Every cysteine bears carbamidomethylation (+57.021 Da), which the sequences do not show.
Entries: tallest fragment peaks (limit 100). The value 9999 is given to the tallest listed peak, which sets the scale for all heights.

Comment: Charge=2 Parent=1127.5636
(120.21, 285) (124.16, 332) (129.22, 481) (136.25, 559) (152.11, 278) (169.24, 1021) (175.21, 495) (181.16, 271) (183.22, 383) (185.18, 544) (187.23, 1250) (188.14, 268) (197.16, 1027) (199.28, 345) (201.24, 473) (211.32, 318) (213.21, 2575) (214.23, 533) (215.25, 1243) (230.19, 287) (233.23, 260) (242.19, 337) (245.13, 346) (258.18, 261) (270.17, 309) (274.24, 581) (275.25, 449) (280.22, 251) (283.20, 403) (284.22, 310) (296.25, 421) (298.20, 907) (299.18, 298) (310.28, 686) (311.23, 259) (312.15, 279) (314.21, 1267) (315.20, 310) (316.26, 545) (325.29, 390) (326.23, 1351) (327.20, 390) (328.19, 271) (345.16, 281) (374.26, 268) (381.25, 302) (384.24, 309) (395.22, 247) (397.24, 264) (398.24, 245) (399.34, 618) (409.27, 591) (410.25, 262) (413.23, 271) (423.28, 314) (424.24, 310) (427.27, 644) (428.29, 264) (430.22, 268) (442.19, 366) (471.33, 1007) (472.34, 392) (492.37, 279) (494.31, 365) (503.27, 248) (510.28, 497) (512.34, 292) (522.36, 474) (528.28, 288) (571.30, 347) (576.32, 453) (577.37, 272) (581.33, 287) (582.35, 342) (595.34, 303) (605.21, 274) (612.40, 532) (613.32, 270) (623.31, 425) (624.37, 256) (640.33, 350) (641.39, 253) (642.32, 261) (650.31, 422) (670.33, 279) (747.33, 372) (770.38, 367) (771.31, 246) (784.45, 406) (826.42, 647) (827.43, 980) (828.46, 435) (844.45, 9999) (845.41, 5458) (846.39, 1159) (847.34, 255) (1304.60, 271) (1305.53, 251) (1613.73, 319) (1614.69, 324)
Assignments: [(175.21, "y(1)"), (274.24, "y(2)"), (650.31, "y(5)"), (747.33, "y(6)"), (844.45, "y(7)"), (1304.60, "y(11)"), (1613.73, "y(14)"), (215.25, "b(2)"), (316.26, "b(3)"), (413.23, "b(4)"), (528.28, "b(5)"), (576.32, "y(4)-NH3"), (826.42, "y(7)-H2O"), (827.43, "y(7)-NH3"), (197.16, "b(2)-H2O"), (298.20, "b(3)-H2O"), (395.22, "b(4)-H2O"), (510.28, "b(5)-H2O"), (623.31, "b(6)-H2O"), (187.23, "a(2)"), (828.46, "y(7)-NH3 13C"), (845.41, "y(7) 13C"), (1305.53, "y(11) 13C"), (1614.69, "y(14) 13C")]
Proposed sequence: TLTPDIPVLSEEDPPGW(kyn)EVR
How sure: 0.85
PTMs: oxidation to kynurenine on W17; Chemical formula: C100H156N24O35; Monoisotopic mass: 2253.1165 Da; Precursor error: -1.7 ppm; Share of listed intensity explained: 46%; Bonds covered: 11 of 19; Observed mass: 2253.113 Da

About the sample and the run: The sample analysed here came from Escherichia coli. The enzyme used for digestion was trypsin. Instrument: Orbitrap Fusion Lumos, HCD. Low-resolution MS/MS; allow 0.5 m/z on fragment masses.